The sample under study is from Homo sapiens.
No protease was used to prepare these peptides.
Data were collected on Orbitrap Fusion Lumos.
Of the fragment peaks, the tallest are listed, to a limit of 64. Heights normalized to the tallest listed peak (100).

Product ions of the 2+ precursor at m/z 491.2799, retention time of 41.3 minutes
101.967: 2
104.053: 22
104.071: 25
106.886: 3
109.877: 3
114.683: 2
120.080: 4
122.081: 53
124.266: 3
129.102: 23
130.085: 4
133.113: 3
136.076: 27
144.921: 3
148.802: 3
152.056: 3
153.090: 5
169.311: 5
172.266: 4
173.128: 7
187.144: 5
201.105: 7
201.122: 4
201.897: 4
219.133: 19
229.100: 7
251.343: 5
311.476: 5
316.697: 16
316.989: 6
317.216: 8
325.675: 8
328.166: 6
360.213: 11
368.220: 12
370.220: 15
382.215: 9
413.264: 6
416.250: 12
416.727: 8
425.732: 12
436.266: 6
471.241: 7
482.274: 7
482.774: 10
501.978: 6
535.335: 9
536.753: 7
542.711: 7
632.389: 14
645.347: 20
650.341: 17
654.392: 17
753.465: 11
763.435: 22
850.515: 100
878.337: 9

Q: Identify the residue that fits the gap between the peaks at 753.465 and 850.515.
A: Peak-to-peak difference 97.050; matches proline (P), residue mass 97.053.

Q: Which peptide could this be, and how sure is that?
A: MPVKGHISI
ID confidence: high

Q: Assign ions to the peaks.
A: 219.133 y2, 654.392 y6, 753.465 y7, 850.515 y8, 229.100 b2, 328.166 b3, 650.341 b6, 325.675 b6++, 763.435 b7, 382.215 b7++, 425.732 b8++, 201.122 y2-H2O, 416.727 b8-H2O++, 201.105 a2, 482.274 p-H2O++, 482.774 p-NH3++, 436.266 KGHI internal, 632.389 PVKGHI internal, 104.053 imm. M